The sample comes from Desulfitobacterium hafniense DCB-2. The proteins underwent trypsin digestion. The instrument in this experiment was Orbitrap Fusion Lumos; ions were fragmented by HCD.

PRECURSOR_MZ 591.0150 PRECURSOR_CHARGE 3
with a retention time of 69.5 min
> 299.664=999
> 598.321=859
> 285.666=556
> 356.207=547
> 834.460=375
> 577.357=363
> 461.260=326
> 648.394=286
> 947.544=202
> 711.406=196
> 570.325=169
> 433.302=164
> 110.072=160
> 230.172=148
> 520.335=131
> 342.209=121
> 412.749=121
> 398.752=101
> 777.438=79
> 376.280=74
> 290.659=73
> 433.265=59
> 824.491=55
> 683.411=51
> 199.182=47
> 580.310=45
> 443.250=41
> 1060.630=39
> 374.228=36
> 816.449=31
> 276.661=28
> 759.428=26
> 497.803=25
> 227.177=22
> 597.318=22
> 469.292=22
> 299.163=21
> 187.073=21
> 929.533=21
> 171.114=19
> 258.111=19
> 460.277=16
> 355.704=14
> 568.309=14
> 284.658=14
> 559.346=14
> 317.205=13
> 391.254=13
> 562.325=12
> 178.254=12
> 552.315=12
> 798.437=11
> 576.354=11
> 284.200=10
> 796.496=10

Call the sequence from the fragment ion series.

Taking the precursor at m/z 591.0150 with its charge of 3+, we get a neutral mass of 1770.023 Da.

For the y series, read from the C-terminus and start from water plus a proton (19.018):
y1 376.280: +357.262 = K(+229.16)
y2 433.302: +57.022 = G
y3 520.335: +87.033 = S
y4 577.357: +57.022 = G
y5 648.394: +71.037 = A
y6 777.438: +129.044 = E
y7 834.460: +57.022 = G
y8 947.544: +113.084 = L/I
y9 1060.630: +113.086 = L/I
Mass difference, last y ion to MH+: 710.40 = a stretch of undetermined residues

With a proton (1.007) as the starting point, the b ladder from the N-terminus reads:
b1 317.205: +316.198 = S with the terminal +229.16
b2 374.228: +57.023 = G
b3 461.260: +87.032 = S
b4 598.321: +137.061 = H
b5 711.406: +113.085 = L/I
b6 824.491: +113.085 = L/I

Spectrum assigned to [+229.1629]-SGSHLILGEAGSGK[+229.1629] (calc. 1770.004 Da). The masses do not tell L from I, so that choice is not read from the ladders.

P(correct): 0.99
Labelled peaks:
110.072  H immonium
171.114  internal LG
187.073  internal GE
199.182  internal LI-CO
227.177  internal LI
230.172  intact tag
258.111  internal GEA
284.200  internal ILG
290.659  b4-H2O^2
299.664  b4^2
317.205  b1
356.207  b5^2
374.228  b2
376.280  y1
412.749  b6^2
433.265  a3
433.302  y2
443.250  b3-H2O
461.260  b3
469.292  b7^2
497.803  b8^2
520.335  y3
559.346  y4-H2O
562.325  b9^2
570.325  a4
577.357  y4
580.310  b4-H2O
598.321  b4
648.394  y5
683.411  a5
711.406  b5
759.428  y6-H2O
777.438  y6
796.496  a6
816.449  y7-H2O
824.491  b6
834.460  y7
929.533  y8-H2O
947.544  y8
1060.630  y9